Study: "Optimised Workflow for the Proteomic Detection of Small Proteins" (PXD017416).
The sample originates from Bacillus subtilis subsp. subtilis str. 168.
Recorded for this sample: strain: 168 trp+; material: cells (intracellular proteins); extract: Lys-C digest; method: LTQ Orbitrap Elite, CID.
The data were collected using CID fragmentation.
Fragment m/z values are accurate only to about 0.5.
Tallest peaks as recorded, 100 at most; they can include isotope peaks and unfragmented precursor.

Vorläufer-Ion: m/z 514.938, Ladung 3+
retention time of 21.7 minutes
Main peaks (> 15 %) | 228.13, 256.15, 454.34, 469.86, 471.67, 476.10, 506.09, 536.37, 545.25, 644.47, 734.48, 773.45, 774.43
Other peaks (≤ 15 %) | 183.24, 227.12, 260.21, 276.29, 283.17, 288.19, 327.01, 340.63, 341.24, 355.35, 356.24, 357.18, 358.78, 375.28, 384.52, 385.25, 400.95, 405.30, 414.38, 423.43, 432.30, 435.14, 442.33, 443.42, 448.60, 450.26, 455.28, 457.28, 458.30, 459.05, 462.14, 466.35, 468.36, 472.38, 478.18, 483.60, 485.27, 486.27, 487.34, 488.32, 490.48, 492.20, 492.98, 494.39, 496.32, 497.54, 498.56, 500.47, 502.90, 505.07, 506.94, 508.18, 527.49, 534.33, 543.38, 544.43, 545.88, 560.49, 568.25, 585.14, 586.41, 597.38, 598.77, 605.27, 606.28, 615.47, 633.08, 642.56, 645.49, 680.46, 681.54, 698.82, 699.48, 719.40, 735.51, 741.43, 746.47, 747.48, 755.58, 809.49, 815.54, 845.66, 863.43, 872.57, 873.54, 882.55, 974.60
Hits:
* RVVVPEEEETDIK, very strong
Mods: none; Formula: C66H111N17O25; Theoretical neutral mass: 1541.7937 Da; Share of listed intensity explained: 36%; Cleavages seen: 9 of 12; Protein: Transcription termination/antitermination protein NusG (nusG, Q06795); Location: 37-49; Species: Bacillus subtilis; Measured neutral mass: 1541.792 Da; Order not shown by the fragments: R1-V2, P5-E6, E9-T10
Fragment ions: 228.13 [a2 or b4++]; 256.15 [b2]; 260.21 [y2]; 340.63 [b6++]; 355.35 [b3]; 375.28 [y3]; 405.30 [b7++]; 432.30 [y7++]; 454.34 [b4]; 455.28 [b4 M+1]; 458.30 [y4-H2O]; 469.86 [b8++]; 536.37 [y9-H2O++]; 545.25 [y9++]; 605.27 [y5]; 606.28 [y5 M+1]; 644.47 [y11++]; 680.46 [b6]; 681.54 [b6 M+1]; 698.82 [b12++]; 734.48 [y6]; 735.51 [y6 M+1]; 809.49 [b7]; 863.43 [y7]